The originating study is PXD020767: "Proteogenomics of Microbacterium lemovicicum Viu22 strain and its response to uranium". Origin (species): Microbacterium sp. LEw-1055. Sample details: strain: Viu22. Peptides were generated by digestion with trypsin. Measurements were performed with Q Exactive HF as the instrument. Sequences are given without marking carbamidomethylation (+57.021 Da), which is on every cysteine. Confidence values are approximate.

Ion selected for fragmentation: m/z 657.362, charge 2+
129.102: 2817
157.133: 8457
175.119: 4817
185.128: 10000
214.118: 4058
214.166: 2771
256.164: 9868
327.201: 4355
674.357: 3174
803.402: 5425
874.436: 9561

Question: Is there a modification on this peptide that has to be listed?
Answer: No, none to report.

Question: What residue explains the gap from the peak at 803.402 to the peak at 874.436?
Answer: The gap comes to 71.034. The residue that fits is alanine (A), residue mass 71.037.

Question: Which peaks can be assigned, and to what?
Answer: a2 at 157.133 | y1 at 175.119 | b2 at 185.128 | int AAA at 214.118 | b3 at 256.164 | b4 at 327.201 | y7 at 674.357 | y8 at 803.402 | y9 at 874.436

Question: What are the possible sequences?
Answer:
- IAAALAEAANSGVR: very high

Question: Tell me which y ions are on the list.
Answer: y1, y7, y8 and y9.

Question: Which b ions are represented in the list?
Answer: b2, b3 and b4.

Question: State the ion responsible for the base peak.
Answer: The peak at m/z 185.128 is assigned to b2, which represents the first 2 residues (IA), charge 1+.